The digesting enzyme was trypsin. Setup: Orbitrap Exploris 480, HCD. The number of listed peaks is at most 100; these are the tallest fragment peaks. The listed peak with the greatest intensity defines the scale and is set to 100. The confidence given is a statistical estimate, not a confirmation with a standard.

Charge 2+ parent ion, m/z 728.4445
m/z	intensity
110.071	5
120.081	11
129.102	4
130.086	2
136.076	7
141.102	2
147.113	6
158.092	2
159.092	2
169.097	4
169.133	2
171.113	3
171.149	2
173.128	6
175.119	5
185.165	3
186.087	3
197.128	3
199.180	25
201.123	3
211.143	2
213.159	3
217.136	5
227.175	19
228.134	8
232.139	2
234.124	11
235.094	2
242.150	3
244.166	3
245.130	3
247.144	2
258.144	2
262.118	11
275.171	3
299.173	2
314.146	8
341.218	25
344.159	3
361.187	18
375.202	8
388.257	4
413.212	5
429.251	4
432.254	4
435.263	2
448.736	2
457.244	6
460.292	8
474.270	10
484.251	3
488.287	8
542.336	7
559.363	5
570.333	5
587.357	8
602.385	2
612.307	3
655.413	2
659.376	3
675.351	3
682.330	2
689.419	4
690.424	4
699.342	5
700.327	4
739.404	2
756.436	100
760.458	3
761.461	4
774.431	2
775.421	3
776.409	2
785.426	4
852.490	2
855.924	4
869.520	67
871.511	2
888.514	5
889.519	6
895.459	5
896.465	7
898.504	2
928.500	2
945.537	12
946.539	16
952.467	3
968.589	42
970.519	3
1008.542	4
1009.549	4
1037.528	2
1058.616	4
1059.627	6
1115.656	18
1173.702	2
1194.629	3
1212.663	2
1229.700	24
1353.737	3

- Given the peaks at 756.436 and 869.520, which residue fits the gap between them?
  Observed 113.084, residue mass 113.084, matched to leucine or isoleucine (L/I).

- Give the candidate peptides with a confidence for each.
  LLNFVLPNISLGR
How sure: 90%
Competing matches: -

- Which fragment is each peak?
  756.436 is y7; 869.520 is y8; 968.589 is y9; 199.180 is a2; 341.218 is b3; 1229.700 is y11; 227.175 is b2; 1115.656 is y10; 361.187 is internal NFV; 120.081 is imm. F; 234.124 is internal NF-CO; 262.118 is internal NF; 474.270 is internal LNFV; 460.292 is a4; 228.134 is internal LN; 375.202 is internal LNF; 587.357 is b5; 488.287 is b4; 173.128 is internal IS-CO; 559.363 is a5; 570.333 is b5-NH3; 175.119 is y1; 432.254 is y4; 213.159 is internal VL; 201.123 is internal IS; 185.165 is internal VL-CO; 171.113 is internal LG; 247.144 is internal FV; 1212.663 is y11-NH3; 435.263 is y8 2+; 211.143 is internal LP; 852.490 is y8-NH3; 739.404 is y7-NH3; 158.092 is y1-NH3; 258.144 is internal SLG; 232.139 is y2

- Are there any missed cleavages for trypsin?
  There are none.

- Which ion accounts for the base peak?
  The peak at m/z 756.436 is the ion y7, which here means the last 7 residues (PNISLGR), charge 1+.